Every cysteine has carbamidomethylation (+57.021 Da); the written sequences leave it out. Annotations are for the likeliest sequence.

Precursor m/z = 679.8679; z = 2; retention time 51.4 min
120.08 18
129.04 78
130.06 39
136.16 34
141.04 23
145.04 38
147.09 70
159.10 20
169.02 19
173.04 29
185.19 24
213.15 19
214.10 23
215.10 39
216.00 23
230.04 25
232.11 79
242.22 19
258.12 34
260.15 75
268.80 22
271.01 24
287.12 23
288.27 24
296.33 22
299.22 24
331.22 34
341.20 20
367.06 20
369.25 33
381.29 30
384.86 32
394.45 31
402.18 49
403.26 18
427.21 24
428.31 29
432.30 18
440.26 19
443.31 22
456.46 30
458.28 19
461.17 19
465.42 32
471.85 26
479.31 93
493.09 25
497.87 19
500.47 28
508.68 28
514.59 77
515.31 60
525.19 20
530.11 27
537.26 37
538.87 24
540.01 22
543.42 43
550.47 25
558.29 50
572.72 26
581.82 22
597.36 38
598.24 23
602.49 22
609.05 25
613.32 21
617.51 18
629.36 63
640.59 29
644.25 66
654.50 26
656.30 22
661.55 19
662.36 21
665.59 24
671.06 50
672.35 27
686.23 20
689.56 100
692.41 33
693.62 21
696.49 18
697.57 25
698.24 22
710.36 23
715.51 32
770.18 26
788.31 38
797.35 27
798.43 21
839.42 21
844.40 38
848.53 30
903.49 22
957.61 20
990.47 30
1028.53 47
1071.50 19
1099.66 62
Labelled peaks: y1+ +K = 147.09 | y2+ +L = 260.15 | y3+ +A = 331.22 | y4+ +A = 402.18 | y5+ +L = 515.31 | y7+ +AE = 715.51 | y9++ +VD = 465.42 | y10++ +R = 543.42 | b2+ +AS = 159.10 | b8+ = 844.40 | b9++ +L = 479.31 | b10+ +A = 1028.53 | y1-H2O+ = 129.04 | b2-H2O+ = 141.04 | b7-NH3+ = 698.24 | b6+ or y6+ = 644.25 | p-H2O++ = 671.06 | y4+ iso1 = 403.26
Rank 1: ASDRVDAELAALK
Match confidence: 99%
Competing matches: none found
Formula: C57H99N17O21; Calculated monoisotopic mass: 1357.7201 Da; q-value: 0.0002; Neutral mass: 1357.721 Da; Residues whose order the peaks leave open: A1-S2, V5-D6, A7-E8

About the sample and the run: The study covers Rhizobium sp. Leaf68 and Sphingomonas sp. Leaf257. Two leaf commensal bacteria, Sphingomonas Leaf257 and Rhizobium Leaf68, were recovered from Arabidopsis phyllosphere after mono- or co-colonization and their proteomes compared. Growth on agar served as a reference to in planta conditions. The aim was to test whether co-occurrence shifts proteome allocation. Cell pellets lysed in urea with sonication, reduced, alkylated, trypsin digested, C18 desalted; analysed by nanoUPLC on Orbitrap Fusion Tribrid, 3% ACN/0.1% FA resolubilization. Digestion protease: trypsin. MS instrument: Orbitrap Fusion | fragmentation: HCD. Fragment masses are of low resolution, good to about 0.5 m/z.